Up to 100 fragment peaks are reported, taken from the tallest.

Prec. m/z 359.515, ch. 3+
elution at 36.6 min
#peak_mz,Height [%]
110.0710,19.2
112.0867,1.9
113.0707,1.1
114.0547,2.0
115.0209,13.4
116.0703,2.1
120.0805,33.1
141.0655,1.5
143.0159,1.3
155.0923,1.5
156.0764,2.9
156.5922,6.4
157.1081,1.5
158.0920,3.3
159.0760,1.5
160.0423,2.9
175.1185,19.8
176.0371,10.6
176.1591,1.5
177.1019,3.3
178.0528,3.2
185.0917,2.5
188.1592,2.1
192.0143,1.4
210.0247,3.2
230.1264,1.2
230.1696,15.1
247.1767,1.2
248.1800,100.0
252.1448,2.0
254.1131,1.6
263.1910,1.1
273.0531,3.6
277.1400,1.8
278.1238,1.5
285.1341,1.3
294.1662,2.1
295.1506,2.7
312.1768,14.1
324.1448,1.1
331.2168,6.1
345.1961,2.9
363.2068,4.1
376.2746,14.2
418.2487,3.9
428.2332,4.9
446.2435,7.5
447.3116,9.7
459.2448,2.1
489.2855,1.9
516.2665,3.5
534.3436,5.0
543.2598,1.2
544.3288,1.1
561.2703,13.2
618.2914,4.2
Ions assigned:
immonium H	110.0710
immonium R-NH3	112.0867
immonium F	120.0805
y2++	156.5922
y1-H2O	157.1081
y1-NH3	158.0920
y1	175.1185
y3++	230.1264
cleaved tag	230.1696
y2-H2O	294.1662
y2-NH3	295.1506
y2	312.1768
a1	331.2168
a2	418.2487
b2-H2O	428.2332
b2	446.2435
y3	459.2448
y4	516.2665
b3-H2O	543.2598
b3	561.2703
b4	618.2914
Potential peptides:
  [TMT6plex]-ESDGFHR [almost certain]
Mods: a TMT 6/10/11-plex tag on the N-terminus | Molecular formula: C43[13C]4H70N13[15N]O15 | Explained intensity: 44% | Backbone bonds with an ion: 5 of 6 | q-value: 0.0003 | Protein: Procollagen-lysine,2-oxoglutarate 5-dioxygenase 2 (PLOD2, O00469) | Residues: 48-54 | Measured neutral mass: 1075.523 Da | Stretches of unproven order: E1-S2

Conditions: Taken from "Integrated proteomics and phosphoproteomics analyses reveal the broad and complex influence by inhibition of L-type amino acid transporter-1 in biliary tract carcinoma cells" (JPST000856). In terms of species, the sample is from Homo sapiens. The sample: strain: KKU-213; material: biliary tract cancer cells; extract: whole proteome. Digestion was done with trypsin. Instrument: Q Exactive.